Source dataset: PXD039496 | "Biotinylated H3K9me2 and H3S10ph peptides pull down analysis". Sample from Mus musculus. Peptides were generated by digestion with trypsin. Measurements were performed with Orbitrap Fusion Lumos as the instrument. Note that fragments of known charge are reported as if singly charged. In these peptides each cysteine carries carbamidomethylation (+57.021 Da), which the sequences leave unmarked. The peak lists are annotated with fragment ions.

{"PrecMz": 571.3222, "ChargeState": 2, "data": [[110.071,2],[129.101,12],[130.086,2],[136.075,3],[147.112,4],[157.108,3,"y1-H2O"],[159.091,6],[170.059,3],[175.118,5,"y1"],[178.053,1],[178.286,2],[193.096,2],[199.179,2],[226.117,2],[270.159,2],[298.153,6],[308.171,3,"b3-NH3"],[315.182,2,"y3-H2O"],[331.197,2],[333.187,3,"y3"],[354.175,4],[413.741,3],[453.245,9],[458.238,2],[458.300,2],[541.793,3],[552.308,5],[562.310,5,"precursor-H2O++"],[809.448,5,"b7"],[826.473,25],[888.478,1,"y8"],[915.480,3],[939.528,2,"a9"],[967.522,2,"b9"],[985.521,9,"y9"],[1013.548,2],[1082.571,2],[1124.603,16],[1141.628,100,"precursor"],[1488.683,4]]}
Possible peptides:
  RPAELLEASR - very likely, 90%
Mass error: +4.1 ppm; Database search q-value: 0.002; Source protein: Ribosomal oxygenase 1 (Riox1, Q9JJF3); Location: 83-92; Organism: Mus musculus; Measured neutral mass: 1140.630 Da